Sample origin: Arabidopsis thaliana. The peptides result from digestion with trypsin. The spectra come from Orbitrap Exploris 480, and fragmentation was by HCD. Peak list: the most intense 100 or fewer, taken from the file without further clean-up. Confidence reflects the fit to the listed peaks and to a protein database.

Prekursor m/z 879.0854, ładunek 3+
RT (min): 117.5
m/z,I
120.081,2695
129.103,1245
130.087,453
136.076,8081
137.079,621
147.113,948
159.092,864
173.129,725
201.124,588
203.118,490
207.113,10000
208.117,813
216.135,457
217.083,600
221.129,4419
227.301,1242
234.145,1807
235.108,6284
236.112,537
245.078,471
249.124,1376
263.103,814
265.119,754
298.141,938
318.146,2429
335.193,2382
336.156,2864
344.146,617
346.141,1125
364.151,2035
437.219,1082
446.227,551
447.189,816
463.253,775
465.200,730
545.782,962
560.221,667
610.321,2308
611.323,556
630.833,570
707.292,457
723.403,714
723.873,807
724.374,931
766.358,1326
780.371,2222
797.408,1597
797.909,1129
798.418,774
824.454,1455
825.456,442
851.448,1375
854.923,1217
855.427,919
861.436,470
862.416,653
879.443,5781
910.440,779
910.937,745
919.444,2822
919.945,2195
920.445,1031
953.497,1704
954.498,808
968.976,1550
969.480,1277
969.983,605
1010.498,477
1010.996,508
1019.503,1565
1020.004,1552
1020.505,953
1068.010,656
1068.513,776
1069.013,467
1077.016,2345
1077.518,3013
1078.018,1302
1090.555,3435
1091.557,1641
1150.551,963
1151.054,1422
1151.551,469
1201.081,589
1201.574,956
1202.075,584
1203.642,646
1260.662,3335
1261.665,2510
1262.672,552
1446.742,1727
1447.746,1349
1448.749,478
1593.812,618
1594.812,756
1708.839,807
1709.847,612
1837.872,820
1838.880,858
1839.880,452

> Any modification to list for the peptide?
No, there is none to report.

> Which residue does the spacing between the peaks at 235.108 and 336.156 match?
Difference 101.048, in line with threonine (T) (residue mass 101.048).

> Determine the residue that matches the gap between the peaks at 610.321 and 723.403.
Difference 113.082, in line with leucine or isoleucine (L/I) (residue mass 113.084).

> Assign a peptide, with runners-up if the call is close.
* AYTFDTVEDFWGLHETIFQTSK 0.99

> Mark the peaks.
207.113: a2
136.076: Imm-Y
235.108: b2
221.129: internal TF-CO
1090.555: y9
1260.662: y11
1077.518: y18++ M+1
336.156: b3
919.444: y15++
120.081: Imm-F
1261.665: y11 M+1
318.146: b3-H2O
335.193: y3
1077.016: y18++
610.321: y5
919.945: y15++ M+1
364.151: internal TFD
234.145: y2
1446.742: y12
953.497: y8
1091.557: y9 M+1
797.408: y13++
1019.503: y17++
1020.004: y17++ M+1
968.976: y16++
824.454: y7
1151.054: y19++ M+1
249.124: internal TF
1447.746: y12 M+1
1078.018: y18++ M+2
969.480: y16++ M+1
129.103: y1-H2O
854.923: y14++
797.909: y13++ M+1
346.141: internal TFD-H2O
437.219: internal GLHE
920.445: y15++ M+2
1150.551: y19++
545.782: y9++
1201.574: y20++ M+1
1020.505: y17++ M+2
147.113: y1
724.374: y12++ M+1
855.427: y14++ M+1
1838.880: y15 M+1
1837.872: y15
263.103: internal FD
208.117: a2 M+1
954.498: y8 M+1
723.873: y12++
1708.839: y14
910.440: y15-H2O++
1068.513: y18-H2O++ M+1
463.253: y4
1594.812: y13 M+1
265.119: internal YT
910.937: y15-H2O++ M+1
465.200: internal TFDT
173.129: internal TV-CO
723.403: y6
1068.010: y18-H2O++
1203.642: y10
137.079: Imm-Y M+1
1593.812: y13
344.146: internal VED
1709.847: y14 M+1
969.983: y16++ M+2
217.083: internal DT
1201.081: y20++
201.124: internal TV
1202.075: y20++ M+2
630.833: y11++
611.323: y5 M+1
1262.672: y11 M+2
446.227: y4-NH3
236.112: b2 M+1
1010.996: y17-H2O++ M+1
1448.749: y12 M+2
1010.498: y17-H2O++
245.078: internal ED
1151.551: y19++ M+2
1069.013: y18-H2O++ M+2
216.135: y2-H2O
130.087: y1-NH3
1839.880: y15 M+2
825.456: y7 M+1

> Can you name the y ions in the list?
y1, y2, y3, y4, y5, y6, y7, y8, y9, y10, y11, y12, y13, y14, y15, y16, y17, y18, y19 and y20.

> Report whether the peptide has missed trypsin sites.
The peptide contains none.

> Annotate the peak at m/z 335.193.
m/z 335.193 is due to y3, that is, the last 3 residues (TSK), charge 1+.

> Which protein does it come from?
Eukaryotic translation initiation factor isoform 4E (EIF(ISO)4E, O04663), residues 53 to 74.